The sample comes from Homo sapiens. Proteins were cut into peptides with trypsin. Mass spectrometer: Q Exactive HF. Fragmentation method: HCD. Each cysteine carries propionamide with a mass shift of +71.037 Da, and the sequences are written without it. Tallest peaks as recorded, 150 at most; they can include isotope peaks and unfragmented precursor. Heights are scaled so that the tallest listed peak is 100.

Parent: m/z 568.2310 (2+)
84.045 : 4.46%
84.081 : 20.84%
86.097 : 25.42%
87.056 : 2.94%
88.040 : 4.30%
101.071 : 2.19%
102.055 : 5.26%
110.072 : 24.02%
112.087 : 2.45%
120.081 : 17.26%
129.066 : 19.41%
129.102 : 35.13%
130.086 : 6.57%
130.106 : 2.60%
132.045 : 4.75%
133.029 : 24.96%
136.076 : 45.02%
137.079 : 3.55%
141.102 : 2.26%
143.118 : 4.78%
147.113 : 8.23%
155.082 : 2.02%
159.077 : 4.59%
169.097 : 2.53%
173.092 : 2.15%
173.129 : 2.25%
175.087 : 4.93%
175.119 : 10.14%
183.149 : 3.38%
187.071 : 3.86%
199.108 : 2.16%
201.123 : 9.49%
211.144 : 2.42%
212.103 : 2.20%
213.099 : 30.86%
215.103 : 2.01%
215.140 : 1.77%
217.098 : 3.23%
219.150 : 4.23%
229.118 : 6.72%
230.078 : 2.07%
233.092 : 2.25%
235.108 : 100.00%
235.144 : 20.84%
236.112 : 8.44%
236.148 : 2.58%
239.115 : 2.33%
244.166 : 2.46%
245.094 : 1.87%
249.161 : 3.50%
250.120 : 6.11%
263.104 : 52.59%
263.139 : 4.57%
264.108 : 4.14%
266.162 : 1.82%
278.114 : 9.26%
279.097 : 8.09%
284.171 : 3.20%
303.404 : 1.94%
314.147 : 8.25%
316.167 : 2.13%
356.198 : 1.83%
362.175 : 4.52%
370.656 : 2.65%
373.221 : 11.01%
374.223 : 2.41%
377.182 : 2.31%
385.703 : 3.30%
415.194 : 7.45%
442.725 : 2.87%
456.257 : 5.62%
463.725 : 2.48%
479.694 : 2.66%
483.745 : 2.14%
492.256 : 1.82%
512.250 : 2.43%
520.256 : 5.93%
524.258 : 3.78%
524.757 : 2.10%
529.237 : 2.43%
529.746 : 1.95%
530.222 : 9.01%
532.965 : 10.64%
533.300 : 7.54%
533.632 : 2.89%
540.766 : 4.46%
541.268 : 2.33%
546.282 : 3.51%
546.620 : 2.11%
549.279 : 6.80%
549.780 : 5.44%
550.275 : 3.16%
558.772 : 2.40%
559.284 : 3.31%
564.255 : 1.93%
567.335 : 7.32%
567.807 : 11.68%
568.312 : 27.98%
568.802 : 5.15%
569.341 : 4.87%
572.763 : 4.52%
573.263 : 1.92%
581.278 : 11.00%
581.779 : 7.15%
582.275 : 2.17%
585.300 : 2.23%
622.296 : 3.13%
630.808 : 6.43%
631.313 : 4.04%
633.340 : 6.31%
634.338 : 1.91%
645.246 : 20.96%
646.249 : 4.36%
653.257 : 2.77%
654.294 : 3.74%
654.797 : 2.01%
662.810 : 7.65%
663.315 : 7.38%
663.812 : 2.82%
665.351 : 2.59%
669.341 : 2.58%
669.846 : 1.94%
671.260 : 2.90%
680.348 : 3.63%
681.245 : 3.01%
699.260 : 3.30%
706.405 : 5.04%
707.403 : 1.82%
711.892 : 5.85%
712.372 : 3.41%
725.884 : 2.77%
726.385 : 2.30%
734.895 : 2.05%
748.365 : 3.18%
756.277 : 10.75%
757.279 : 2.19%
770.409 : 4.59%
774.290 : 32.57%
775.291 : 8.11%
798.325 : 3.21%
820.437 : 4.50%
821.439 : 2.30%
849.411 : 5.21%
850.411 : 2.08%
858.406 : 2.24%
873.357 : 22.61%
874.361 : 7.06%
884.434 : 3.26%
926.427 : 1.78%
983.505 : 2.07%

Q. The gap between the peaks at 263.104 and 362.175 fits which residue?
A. Observed difference: 99.071. Matching residue: valine (V). Residue mass: 99.068.

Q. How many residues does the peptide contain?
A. 10 amino acid residues.

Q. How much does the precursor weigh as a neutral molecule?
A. 1134.447 Da [(m/z − 1.00728) × 2].

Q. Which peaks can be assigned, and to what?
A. imm. E-18 84.045 | a1 88.040 | imm. E 102.055 | imm. H 110.072 | imm. F 120.081 | y2 213.099 | a2 235.108 | a2 M+1 236.112 | b2-18 245.094 | b2 263.104 | b2 M+1 264.108 | y3 314.147 | b3 362.175 | y4 415.194 | y5 530.222 | y6 645.246 | y6 M+1 646.249 | y7-18 756.277 | y7-18 M+1 757.279 | y7 774.290 | y7 M+1 775.291 | y8 873.357 | y8 M+1 874.361

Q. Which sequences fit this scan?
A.
1) DFVEDDTTHG (near certain)

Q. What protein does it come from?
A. Structural maintenance of chromosomes protein 3 (SMC3, Q9UQE7), residues 1208 to 1217.

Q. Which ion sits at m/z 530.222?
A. m/z 530.222, ion y5, the last 5 residues (DTTHG), charge 1+.

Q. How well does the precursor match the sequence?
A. m/z (calc) = 568.2306; error = +0.8 ppm.

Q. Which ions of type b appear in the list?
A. b2 and b3.